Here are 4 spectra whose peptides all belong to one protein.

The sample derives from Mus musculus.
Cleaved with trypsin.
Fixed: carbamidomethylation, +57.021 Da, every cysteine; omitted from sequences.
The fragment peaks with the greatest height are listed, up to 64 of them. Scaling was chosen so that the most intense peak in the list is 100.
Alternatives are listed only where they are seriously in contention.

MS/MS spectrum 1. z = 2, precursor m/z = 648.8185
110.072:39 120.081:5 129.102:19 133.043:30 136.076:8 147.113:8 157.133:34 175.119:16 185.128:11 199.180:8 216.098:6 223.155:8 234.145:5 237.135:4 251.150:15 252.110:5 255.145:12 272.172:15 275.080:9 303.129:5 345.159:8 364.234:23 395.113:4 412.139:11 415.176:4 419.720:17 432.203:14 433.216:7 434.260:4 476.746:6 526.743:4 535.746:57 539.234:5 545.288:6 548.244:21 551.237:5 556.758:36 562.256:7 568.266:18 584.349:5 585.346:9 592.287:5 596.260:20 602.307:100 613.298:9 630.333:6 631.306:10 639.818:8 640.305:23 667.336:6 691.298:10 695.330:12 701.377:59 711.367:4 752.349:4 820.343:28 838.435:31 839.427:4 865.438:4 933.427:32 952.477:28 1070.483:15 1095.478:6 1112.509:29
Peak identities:
m/z 175.119: y1 +R
m/z 272.172: y2 +P
m/z 432.203: y3 +C
m/z 545.288: y4 +L
m/z 602.307: y5 +G
m/z 701.377: y6 +V
m/z 838.435: y7 +H
m/z 419.720: y7²⁺
m/z 952.477: y8 +N
m/z 476.746: y8²⁺
m/z 1112.509: y9 +C
m/z 556.758: y9²⁺
m/z 613.298: y10²⁺ +I
m/z 185.128: b2 +AI
m/z 345.159: b3 +C
m/z 596.260: b5 +NH
m/z 695.330: b6 +V
m/z 752.349: b7 +G
m/z 865.438: b8 +L
m/z 255.145: y2-NH3
m/z 415.176: y3-NH3
m/z 1095.478: y9-NH3
m/z 548.244: y9-NH3²⁺
m/z 157.133: a2
m/z 568.266: a5
m/z 667.336: a6
m/z 639.818: precursor-H2O²⁺
m/z 640.305: precursor-NH3²⁺
m/z 237.135: int(HV)
m/z 252.110: int(NH)
m/z 275.080: int(CN)
m/z 412.139: int(CNH)
m/z 110.072: immonium H
m/z 133.043: immonium C(cam)
What it could be: {"AICNHVGLCPR": 0.99}

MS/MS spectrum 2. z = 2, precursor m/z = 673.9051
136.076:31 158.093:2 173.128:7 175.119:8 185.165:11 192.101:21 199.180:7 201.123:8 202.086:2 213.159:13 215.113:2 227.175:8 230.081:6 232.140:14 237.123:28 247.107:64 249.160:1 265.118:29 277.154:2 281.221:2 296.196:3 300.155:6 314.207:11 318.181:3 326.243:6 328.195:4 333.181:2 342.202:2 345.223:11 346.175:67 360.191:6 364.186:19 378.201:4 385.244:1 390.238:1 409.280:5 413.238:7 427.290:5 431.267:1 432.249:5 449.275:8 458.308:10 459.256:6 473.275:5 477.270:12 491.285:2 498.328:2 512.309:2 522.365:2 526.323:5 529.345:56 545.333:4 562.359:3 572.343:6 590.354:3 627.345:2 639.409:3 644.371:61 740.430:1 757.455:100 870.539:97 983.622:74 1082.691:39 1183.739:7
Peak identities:
m/z 175.119: y1 +R
m/z 232.140: y2 +G
m/z 345.223: y3 +L
m/z 458.308: y4 +L
m/z 529.345: y5 +A
m/z 644.371: y6 +D
m/z 757.455: y7 +L
m/z 870.539: y8 +L
m/z 983.622: y9 +L
m/z 1082.691: y10 +V
m/z 1183.739: y11 +T
m/z 265.118: b2 +YT
m/z 364.186: b3 +V
m/z 477.270: b4 +L
m/z 590.354: b5 +L
m/z 158.093: y1-NH3
m/z 215.113: y2-NH3
m/z 328.195: y3-NH3
m/z 627.345: y6-NH3
m/z 740.430: y7-NH3
m/z 247.107: b2-H2O
m/z 346.175: b3-H2O
m/z 459.256: b4-H2O
m/z 572.343: b5-H2O
m/z 237.123: a2
m/z 449.275: a4
m/z 562.359: a5
m/z 173.128: int(TV-CO)
m/z 185.165: int(VL-CO)
m/z 199.180: int(LL-CO)
m/z 201.123: int(TV)
m/z 213.159: int(VL)
m/z 227.175: int(LL)
m/z 296.196: int(TVL-H2O)
m/z 300.155: int(LDA)
m/z 314.207: int(TVL)
m/z 326.243: int(VLL)
m/z 342.202: int(LLD)
m/z 413.238: int(LLDA)
m/z 427.290: int(TVLL)
m/z 136.076: immonium Y
What it could be: {"YTVLLLDALLGR": 0.99}

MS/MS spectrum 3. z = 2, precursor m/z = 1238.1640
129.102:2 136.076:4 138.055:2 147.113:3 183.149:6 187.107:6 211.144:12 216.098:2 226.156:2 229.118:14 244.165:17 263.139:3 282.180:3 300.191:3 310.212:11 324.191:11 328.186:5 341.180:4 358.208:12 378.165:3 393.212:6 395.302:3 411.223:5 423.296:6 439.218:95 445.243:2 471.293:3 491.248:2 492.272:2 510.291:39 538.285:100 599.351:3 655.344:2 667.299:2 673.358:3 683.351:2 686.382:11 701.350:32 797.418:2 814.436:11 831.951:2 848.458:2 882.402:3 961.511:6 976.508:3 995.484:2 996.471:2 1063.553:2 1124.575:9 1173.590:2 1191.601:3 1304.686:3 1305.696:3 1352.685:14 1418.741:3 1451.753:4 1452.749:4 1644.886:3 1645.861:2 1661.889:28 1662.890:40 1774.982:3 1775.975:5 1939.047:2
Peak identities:
m/z 147.113: y1 +K
m/z 244.165: y2 +P
m/z 358.208: y3 +N
m/z 471.293: y4 +I
m/z 599.351: y5 +Q
m/z 686.382: y6 +S
m/z 961.511: y8 +FQ
m/z 1124.575: y9 +Y
m/z 1352.685: y11 +ID
m/z 1451.753: y12 +V
m/z 1774.982: y15 +LPL
m/z 324.191: b3 +[Gln->pyro-Glu]-QVL
m/z 439.218: b4 +D
m/z 538.285: b5 +V
m/z 701.350: b6 +Y
m/z 814.436: b7 +L
m/z 1661.889: b14
m/z 129.102: y1-H2O
m/z 226.156: y2-H2O
m/z 341.180: y3-NH3
m/z 411.223: a4
m/z 510.291: a5
m/z 673.358: a6
m/z 183.149: int(LP-CO)
m/z 211.144: int(LP)
m/z 216.098: int(QS)
m/z 229.118: int(LD)
m/z 263.139: int(VY)
m/z 310.212: int(PLV)
m/z 328.186: int(VLD)
m/z 378.165: int(DVY)
m/z 423.296: int(LPLV)
m/z 491.248: int(LDVY)
m/z 136.076: immonium Y
m/z 1452.749: y12 13C
m/z 1662.890: b14 13C
m/z 1775.975: y15 13C
What it could be: {"[Gln->pyro-Glu]-QVLDVYLPLVIDYFQSQINPK": 0.99}

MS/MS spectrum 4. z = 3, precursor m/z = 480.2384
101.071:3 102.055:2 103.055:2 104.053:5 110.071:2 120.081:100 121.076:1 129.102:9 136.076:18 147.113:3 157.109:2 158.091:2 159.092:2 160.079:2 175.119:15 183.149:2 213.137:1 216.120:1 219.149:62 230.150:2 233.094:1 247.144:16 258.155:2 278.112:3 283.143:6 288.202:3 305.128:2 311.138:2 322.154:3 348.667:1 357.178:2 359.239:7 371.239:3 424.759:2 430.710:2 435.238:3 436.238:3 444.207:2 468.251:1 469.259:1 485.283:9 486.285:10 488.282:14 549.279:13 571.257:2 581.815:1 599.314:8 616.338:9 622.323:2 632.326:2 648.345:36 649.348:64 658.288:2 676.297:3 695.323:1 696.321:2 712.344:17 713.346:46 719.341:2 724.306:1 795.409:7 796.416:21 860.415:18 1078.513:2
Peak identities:
m/z 175.119: y1 +R
m/z 288.202: y2 +I
m/z 359.239: y3 +A
m/z 488.282: y4 +E
m/z 616.338: y5 +Q
m/z 1078.513: y9
m/z 233.094: b2 +MT
m/z 676.297: b6
m/z 157.109: y1-H2O
m/z 158.091: y1-NH3
m/z 599.314: y5-NH3
m/z 658.288: b6-H2O
m/z 444.207: int(KEDA)
m/z 101.071: immonium Q
m/z 102.055: immonium E
m/z 104.053: immonium M
m/z 120.081: immonium F
What it could be: {"MTKEDAFQEAIR": 0.99}

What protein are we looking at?
Pulmonary surfactant-associated protein B (Sftpb, P50405).

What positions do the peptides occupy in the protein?
MTKEDAFQEAIR (81-92), QVLDVYLPLVIDYFQSQINPK (113-133), AICNHVGLCPR (134-144), YTVLLLDALLGR (244-255).

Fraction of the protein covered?
Coverage by residue: 56 of 377 (15%).